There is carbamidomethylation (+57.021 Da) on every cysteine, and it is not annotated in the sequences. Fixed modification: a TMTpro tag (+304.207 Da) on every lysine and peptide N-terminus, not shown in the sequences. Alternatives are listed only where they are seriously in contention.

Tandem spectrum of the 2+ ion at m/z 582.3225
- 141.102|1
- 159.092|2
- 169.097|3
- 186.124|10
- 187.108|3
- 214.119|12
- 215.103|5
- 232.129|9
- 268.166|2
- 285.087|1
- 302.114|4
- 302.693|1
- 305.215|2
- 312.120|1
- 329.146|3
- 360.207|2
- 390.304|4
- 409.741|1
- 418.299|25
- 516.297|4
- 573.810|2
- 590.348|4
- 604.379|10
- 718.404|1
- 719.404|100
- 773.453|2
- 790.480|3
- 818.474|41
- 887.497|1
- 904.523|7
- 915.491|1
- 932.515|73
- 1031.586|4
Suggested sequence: IWDVNVN
Posterior probability: 99%
Modified residues: only the fixed ones
Formula: C47[13C]7H83N11[15N]2O15
Error: -0.2 ppm
Intensity explained: 89%
Bond coverage: 6 of 6
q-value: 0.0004
From protein: WD repeat-containing protein 1 (Wdr1, O88342)
Location: 260-266
Taxon: Mus musculus
Neutral mass: 1162.630 Da
Residues the ladder does not order: none
Identified fragments:
- 141.102|1 [unassigned]
- 159.092|2 [immonium W]
- 169.097|3 [unassigned]
- 186.124|10 [unassigned]
- 187.108|3 [unassigned]
- 214.119|12 [y2-H2O]
- 215.103|5 [y2-NH3]
- 232.129|9 [y2]
- 268.166|2 [unassigned]
- 285.087|1 [unassigned]
- 302.114|4 [internal WD]
- 302.693|1 [unassigned]
- 305.215|2 [cleaved tag]
- 312.120|1 [unassigned]
- 329.146|3 [y3-NH3]
- 360.207|2 [unassigned]
- 390.304|4 [a1]
- 409.741|1 [unassigned]
- 418.299|25 [b1]
- 516.297|4 [unassigned]
- 573.810|2 [precursor-NH3^2]
- 590.348|4 [unassigned]
- 604.379|10 [b2]
- 718.404|1 [unassigned]
- 719.404|100 [b3]
- 773.453|2 [unassigned]
- 790.480|3 [a4]
- 818.474|41 [b4]
- 887.497|1 [unassigned]
- 904.523|7 [a5]
- 915.491|1 [b5-NH3]
- 932.515|73 [b5]
- 1031.586|4 [b6]

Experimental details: The biological material was derived from Mus musculus. Experimental condition: extract: streptavidin-enriched biotinylated proteins; fraction: fraction 6. Cleaved with trypsin. Fragmented by HCD.